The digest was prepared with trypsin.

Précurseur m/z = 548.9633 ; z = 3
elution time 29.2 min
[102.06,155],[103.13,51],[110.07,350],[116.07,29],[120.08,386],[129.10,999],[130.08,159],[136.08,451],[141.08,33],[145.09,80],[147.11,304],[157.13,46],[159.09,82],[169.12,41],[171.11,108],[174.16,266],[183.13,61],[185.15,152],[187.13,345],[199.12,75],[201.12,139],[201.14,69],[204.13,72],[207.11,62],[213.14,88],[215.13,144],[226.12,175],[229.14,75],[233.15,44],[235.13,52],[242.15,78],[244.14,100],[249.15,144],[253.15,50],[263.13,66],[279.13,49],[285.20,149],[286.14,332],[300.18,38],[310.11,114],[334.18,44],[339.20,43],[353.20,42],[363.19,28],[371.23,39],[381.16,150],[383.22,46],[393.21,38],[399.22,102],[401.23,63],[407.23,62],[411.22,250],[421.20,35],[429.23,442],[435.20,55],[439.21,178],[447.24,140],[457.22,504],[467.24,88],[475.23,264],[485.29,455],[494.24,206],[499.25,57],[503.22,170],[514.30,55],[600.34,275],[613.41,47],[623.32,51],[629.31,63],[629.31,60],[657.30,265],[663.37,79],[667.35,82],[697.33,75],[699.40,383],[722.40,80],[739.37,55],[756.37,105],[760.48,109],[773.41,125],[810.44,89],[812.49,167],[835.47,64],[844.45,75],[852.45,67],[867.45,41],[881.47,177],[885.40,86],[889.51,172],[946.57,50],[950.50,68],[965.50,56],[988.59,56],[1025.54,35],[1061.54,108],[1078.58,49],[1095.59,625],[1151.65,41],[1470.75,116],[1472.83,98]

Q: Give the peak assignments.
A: 147.11 (y1 +K), 613.41 (y5), 760.48 (y6 +F), 889.51 (y7 +E), 988.59 (y8 +V), 1151.65 (y9 +Y), 1472.83 (y12 +HAL), 310.11 (b3 +DGH), 381.16 (b4 +A), 494.24 (b5 +L), 657.30 (b6 +Y), 756.37 (b7 +V), 885.40 (b8 +E), 629.31 (b11(2+) +FKP), 129.10 (y1-H2O), 371.23 (y3-NH3), 629.31 (a6), 339.20 (int(PQL)), 102.06 (immonium E), 110.07 (immonium H), 120.08 (immonium F), 136.08 (immonium Y)

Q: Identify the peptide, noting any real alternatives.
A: DGHALYVEFKPQLK - 0.99
Probably mixed in: ADVIVGLPEGK/2 at m/z 549.31, with 204.13 (y2), 286.14 (b3), 399.22 (b4), 600.34 (y6), 699.40 (y7), 812.49 (y8)